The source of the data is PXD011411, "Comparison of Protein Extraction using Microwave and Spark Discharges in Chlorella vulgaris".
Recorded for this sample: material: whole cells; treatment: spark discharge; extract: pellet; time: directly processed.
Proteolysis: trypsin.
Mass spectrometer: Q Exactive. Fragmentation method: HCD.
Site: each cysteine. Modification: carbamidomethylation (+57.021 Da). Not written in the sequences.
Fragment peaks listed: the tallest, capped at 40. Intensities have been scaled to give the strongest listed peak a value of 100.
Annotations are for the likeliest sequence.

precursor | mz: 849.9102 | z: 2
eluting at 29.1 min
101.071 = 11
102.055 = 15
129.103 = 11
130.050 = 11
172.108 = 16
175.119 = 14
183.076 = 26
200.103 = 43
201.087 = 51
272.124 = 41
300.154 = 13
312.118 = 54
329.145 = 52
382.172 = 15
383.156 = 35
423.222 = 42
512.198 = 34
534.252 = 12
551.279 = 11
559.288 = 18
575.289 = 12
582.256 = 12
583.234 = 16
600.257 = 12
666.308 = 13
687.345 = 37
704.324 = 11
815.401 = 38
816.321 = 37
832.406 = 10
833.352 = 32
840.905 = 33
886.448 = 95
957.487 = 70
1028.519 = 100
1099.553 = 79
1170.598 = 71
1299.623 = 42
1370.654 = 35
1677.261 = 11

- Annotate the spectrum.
  * 175.119 = y1
* 559.288 = y4
* 687.345 = y5
* 815.401 = y6
* 886.448 = y7
* 957.487 = y8
* 1028.519 = y9
* 1099.553 = y10
* 1170.598 = y11
* 1299.623 = y12
* 1370.654 = y13
* 200.103 = b2
* 329.145 = b3
* 600.257 = b6
* 183.076 = b2-17
* 312.118 = b3-17
* 382.172 = b4-18
* 383.156 = b4-17
* 512.198 = b5-17
* 582.256 = b6-18
* 583.234 = b6-17
* 101.071 = a1
* 172.108 = a2
* 840.905 = parent-18^2
* 201.087 = int(AE)
* 272.124 = int(AEA)
* 102.055 = imm E

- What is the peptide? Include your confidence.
  QAEAEAAAAAQQQQQR
Est. probability: 0.99